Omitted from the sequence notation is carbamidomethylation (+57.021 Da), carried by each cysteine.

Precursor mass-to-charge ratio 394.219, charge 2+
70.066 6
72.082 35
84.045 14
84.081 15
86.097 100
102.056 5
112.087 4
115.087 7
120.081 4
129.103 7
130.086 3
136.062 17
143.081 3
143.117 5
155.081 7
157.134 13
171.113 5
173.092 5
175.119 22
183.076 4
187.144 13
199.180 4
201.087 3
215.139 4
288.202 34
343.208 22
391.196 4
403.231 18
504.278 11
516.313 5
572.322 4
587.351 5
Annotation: 175.119: y(1) +R; 288.202: y(2) +L; 403.231: y(3) +D; 516.313: y(4) +L; 587.351: y(5) +A; 201.087: b(2) +EA; 183.076: b(2)-H2O; 102.056: a(1); 173.092: a(2); 115.087: internal-AA-CO; 143.081: internal-AA; 84.045: imm. E-H2O; 86.097: imm. L/I; 112.087: imm. R-NH3
Best match: EAALDLR
Match probability: 99%
Modifications: none
Formula: C33H58N10O12
Calculated monoisotopic mass: 786.4236 Da
Intensity explained: 56%
Bonds covered: 5 of 6
From protein: Polar localization protein TipN (tipN, A0A0H3C899)
Residues: 117-123
Order not shown by the fragments: E1-A2

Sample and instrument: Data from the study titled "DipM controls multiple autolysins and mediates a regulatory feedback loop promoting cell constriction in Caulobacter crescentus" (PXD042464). In terms of species, the sample is from Caulobacter vibrioides. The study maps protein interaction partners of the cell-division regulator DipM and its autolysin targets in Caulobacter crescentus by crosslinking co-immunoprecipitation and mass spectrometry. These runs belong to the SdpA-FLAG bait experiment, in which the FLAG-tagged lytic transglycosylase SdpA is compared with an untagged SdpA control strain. Sample details: strain: NA1000 derivative; material: cells; extract: anti-FLAG co-immunoprecipitation after formaldehyde crosslinking. The digesting enzyme was trypsin. Spectra were acquired by HCD fragmentation; the instrument was Q Exactive Plus.